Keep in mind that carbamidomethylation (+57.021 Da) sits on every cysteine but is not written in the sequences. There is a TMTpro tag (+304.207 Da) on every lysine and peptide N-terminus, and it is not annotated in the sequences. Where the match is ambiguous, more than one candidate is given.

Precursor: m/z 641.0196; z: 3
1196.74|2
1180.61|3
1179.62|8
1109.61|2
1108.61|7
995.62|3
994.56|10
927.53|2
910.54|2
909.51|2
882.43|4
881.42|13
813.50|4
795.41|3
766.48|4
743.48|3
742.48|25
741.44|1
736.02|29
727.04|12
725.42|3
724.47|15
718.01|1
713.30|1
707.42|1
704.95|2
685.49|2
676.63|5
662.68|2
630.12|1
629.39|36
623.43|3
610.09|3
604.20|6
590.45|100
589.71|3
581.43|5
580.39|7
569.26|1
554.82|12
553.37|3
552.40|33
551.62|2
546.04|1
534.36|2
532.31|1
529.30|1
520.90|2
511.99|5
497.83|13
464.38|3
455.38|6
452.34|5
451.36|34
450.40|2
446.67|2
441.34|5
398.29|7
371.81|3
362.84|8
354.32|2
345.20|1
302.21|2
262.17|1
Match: FQWDLNAW[Trp->Kynurenin]TK
Estimated probability: 0.90
Molecular formula: C78[13C]14H135N17[15N]4O23
Monoisotopic mass: 1920.0391 Da
Share of listed intensity explained: 70%
Protein: Transcription intermediary factor 1-beta (TRIM28, Q13263)
Residues the ladder does not order: none
Marked peaks:
371.81  y3^2+
451.36  y1
452.34  b1
455.38  y5-18^2+
464.38  y5^2+
497.83  b5^2+
511.99  y6-18^2+
534.36  y2-18
552.40  y2
553.37  y2 isotope
554.82  b6^2+
580.39  b2
590.45  b7^2+
724.47  y3-18
727.04  b9-18^2+ or y9-17^2+
742.48  y3
743.48  y3 isotope
766.48  b3
795.41  y4-18
813.50  y4
881.42  b4
882.43  b4 isotope
927.53  y5
994.56  b5
995.62  b5 isotope
1108.61  b6
1109.61  b6 isotope
1179.62  b7
1180.61  b7 isotope

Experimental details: The analysed material came from Homo sapiens. Recorded for this sample: strain: HEK293T; material: cell lysate, soluble fraction after heating; treatment: thermal gradient 42-62 °C (PISA); fraction: 3. Enzymatic digestion was performed using trypsin. Instrument: Orbitrap Eclipse (fragmentation by CID). Fragment masses are of low resolution, good to about 0.5 m/z.